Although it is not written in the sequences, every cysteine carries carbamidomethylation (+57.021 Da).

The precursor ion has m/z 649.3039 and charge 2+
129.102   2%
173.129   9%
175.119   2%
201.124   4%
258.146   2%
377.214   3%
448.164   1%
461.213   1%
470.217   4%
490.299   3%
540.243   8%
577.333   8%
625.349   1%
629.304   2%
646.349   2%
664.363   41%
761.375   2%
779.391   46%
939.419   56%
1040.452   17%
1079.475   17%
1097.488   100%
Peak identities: {"y(1)": 175.119, "y(3)": 377.214, "y(4)": 490.299, "y(5)": 577.333, "y(6)": 664.363, "y(7)": 779.391, "y(8)": 939.419, "y(8)^2+": 470.217, "y(10)": 1097.488, "b(2)": 201.124, "b(3)": 258.146, "y(6)-H2O": 646.349, "y(7)-H2O": 761.375, "y(8)-H2O^2+": 461.213, "y(10)-H2O": 1079.475, "y(10)-H2O^2+": 540.243, "a(2)": 173.129}
Match: SLGTCDSSLTTR, probability 0.99
Modified residues: only the fixed ones | Calculated mass: 1296.5980 Da | Protein: AP2 domain transcription factor AP2XI-4 (BN1205_100890, B6K9N0) | Protein's organism: Toxoplasma gondii | Measured neutral mass: 1296.593 Da

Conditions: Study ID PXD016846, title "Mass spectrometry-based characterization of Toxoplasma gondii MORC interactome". The study's record names Toxoplasma gondii RH and Toxoplasma gondii PRU. The study asks which proteins bind the Toxoplasma gondii MORC protein, a transcriptional repressor of sexual commitment. HA-Flag-tagged MORC was affinity purified from tachyzoites of two strains (RH and Pru, both lacking ku80), and the co-purified proteins were separated by gel and identified by tandem mass spectrometry. The digesting enzyme was trypsin.